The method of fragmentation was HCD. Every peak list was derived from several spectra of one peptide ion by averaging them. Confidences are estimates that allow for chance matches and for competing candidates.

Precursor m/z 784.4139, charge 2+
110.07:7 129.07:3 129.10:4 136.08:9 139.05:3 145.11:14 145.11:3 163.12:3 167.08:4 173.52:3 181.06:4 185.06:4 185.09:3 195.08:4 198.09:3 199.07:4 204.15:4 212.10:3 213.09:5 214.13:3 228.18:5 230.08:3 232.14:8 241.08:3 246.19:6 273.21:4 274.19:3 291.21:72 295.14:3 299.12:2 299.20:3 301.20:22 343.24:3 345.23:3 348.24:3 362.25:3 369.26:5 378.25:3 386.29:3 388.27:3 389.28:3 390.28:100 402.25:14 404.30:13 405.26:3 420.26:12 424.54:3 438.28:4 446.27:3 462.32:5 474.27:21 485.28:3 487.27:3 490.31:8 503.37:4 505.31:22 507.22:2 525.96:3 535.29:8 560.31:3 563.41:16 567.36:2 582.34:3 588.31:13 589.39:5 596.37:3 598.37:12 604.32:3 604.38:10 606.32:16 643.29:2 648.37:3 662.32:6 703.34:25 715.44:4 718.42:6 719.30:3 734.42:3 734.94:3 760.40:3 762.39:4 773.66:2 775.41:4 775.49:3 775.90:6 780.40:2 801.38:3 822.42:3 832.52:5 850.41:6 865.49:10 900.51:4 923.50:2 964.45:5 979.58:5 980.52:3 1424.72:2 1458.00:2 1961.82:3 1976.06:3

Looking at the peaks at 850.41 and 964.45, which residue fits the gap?
The gap amounts to 114.04; the matching residue is asparagine (N) at residue mass 114.04.

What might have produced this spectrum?
[iTRAQ4plex]-SIENDFNVDVK[iTRAQ4plex] (prob. 0.99)

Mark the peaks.
intact tag 145.11, a1 204.15, int(ND) 230.08, b1 232.14, y1-H2O 273.21, y1-NH3 274.19, y1 291.21, b2 345.23, y2 390.28, a3 446.27, b3 474.27, y3 505.31, a4 560.31, b4 588.31, y4 604.38, b5 703.34, y5 718.42, p-H2O++ 775.41, p-NH3++ 775.90, a6 822.42, b6 850.41, y6 865.49, b7 964.45, y7 980.52

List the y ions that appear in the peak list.
y1, y2, y3, y4, y5, y6 and y7.